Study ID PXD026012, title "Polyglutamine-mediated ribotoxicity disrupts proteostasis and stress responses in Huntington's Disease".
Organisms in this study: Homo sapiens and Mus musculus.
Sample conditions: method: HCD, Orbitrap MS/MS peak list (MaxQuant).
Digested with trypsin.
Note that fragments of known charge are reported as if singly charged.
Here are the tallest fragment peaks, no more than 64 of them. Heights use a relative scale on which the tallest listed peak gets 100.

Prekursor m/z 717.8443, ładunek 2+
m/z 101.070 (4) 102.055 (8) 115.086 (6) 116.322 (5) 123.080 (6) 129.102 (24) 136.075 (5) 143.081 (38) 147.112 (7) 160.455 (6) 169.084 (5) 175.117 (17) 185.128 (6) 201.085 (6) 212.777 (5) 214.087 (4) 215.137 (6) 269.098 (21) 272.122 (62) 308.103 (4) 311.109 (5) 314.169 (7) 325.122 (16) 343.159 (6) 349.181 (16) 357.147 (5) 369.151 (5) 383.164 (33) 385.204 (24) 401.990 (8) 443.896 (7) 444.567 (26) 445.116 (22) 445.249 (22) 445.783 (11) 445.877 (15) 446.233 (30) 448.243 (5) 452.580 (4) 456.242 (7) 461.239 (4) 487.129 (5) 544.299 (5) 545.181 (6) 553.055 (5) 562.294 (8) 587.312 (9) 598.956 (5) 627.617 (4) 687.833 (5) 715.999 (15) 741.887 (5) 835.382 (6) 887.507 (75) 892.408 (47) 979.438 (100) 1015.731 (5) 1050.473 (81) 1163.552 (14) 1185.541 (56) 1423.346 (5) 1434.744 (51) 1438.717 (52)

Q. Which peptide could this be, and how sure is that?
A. AAELASGDSANVSSR
Assignment confidence: very high, 99%

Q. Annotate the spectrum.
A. 175.12 [y1], 349.18 [y3], 448.24 [y4], 562.29 [y5], 835.38 [y8], 892.41 [y9], 979.44 [y10], 1050.47 [y11], 1163.55 [y12], 143.08 [b2], 272.12 [b3], 385.20 [b4], 456.24 [b5], 115.09 [a2], 314.17 [AEL internal], 102.06 [immonium E]

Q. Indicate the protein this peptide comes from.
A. Phosphatidylinositol 4,5-bisphosphate 3-kinase catalytic subunit beta isoform (Pik3cb, Q8BTI9, Mus musculus), residues 509 to 523.

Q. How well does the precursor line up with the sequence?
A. The theoretical m/z is 717.8446, which gives an error of -0.4 ppm.